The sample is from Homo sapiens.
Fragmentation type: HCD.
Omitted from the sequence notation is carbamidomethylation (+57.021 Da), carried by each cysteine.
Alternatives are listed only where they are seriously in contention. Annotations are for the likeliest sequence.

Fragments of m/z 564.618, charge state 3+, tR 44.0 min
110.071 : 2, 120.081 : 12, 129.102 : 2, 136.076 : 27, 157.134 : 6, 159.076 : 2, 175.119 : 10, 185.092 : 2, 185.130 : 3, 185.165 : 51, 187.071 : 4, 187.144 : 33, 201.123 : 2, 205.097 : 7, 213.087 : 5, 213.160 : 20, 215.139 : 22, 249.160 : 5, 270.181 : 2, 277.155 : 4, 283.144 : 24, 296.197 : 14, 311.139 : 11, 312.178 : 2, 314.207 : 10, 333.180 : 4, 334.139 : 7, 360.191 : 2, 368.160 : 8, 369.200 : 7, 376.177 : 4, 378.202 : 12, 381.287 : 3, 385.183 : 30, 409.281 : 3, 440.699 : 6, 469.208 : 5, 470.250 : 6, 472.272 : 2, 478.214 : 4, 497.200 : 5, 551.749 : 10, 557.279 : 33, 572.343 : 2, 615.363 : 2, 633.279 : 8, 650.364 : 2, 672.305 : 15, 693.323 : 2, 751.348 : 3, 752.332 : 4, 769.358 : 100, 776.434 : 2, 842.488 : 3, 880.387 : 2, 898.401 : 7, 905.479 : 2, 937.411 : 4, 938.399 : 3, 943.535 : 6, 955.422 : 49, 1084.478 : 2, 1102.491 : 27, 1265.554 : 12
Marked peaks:
mz,ion
110.07,imm(H)
120.08,imm(F)
136.08,imm(Y)
159.08,internal TG
175.12,y1
185.09,internal PD-CO
185.17,a2
187.07,internal GE
187.14,internal TL-CO
201.12,internal VT
205.10,internal FG
213.09,internal PD
213.16,b2
215.14,internal TL
249.16,internal LY-CO
277.16,internal LY
283.14,internal YF-CO
296.20,b3-H2O
311.14,internal YF
312.18,y2
314.21,b3
334.14,internal FGE
360.19,internal TLY-H2O
368.16,internal YFG
369.20,y3
376.18,y7-H2O 2+
378.20,internal TLY
385.18,y7 2+
409.28,b4-H2O
440.70,y8-H2O 2+
469.21,y9-H2O 2+
470.25,y4
478.21,y9 2+
497.20,internal YFGE
551.75,y10 2+
557.28,y5
572.34,b5-H2O
633.28,y11 2+
672.31,y6
751.35,y7-H2O
752.33,y7-NH3
769.36,y7
776.43,b7-H2O
880.39,y8-H2O
898.40,y8
905.48,b8-H2O
937.41,y9-H2O
938.40,y9-NH3
955.42,y9
1084.48,y10-H2O
1102.49,y10
1265.55,y11
Match: LVTLYFGEPDSTGHR (confidence 99%)
Chemical formula: C76H114N20O24 | Explained intensity: 95% | From protein: Ectonucleotide pyrophosphatase/phosphodiesterase family member 7 (ENPP7, Q6UWV6) | Observed mass: 1690.832 Da | Stretches of unproven order: L1-V2